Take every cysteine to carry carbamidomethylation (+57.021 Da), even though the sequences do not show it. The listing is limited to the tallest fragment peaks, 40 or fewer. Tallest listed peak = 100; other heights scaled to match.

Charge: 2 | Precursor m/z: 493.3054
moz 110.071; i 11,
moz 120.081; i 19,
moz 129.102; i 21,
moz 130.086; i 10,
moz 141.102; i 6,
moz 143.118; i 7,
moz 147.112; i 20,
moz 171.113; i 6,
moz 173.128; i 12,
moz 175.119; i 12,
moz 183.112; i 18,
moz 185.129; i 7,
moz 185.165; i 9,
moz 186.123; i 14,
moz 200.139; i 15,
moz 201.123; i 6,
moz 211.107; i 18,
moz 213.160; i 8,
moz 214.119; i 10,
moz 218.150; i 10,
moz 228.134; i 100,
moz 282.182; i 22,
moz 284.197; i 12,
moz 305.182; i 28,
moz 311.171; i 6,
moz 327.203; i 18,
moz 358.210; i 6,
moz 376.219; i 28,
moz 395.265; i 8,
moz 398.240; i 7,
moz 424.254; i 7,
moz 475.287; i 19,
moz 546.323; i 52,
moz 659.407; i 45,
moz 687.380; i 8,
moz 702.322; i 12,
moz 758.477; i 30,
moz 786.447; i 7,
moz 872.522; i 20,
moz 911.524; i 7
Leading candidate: INVLAVASAK [0.99]
Modified residues: none
Molecular formula: C44H80N12O13
Bond coverage: 9 of 9
Precursor neutral mass: 984.596 Da
Residues the ladder does not order: none
Peak assignments:
129.102 → y1-H2O
130.086 → y1-NH3
143.118 → int(AV-CO)
147.112 → y1
171.113 → int(AV)
185.129 → int(LA)
185.165 → int(VL-CO)
186.123 → int(NV-CO)
200.139 → a2
201.123 → y2-NH3
211.107 → b2-NH3
213.160 → int(VL)
214.119 → int(NV)
218.150 → y2
228.134 → b2
284.197 → int(VLA)
305.182 → y3
327.203 → b3
358.210 → y4-H2O
376.219 → y4
398.240 → int(NVLA)
475.287 → y5
546.323 → y6
659.407 → y7
758.477 → y8
872.522 → y9

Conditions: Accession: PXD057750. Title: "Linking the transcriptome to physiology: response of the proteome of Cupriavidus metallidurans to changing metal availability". Organism(s): Cupriavidus metallidurans CH34. Recorded for this sample: medium: Tris-buffered mineral salt medium with sodium gluconate. Digestion enzyme: trypsin. Precursors were fragmented using HCD; instrument: Orbitrap Exploris 480.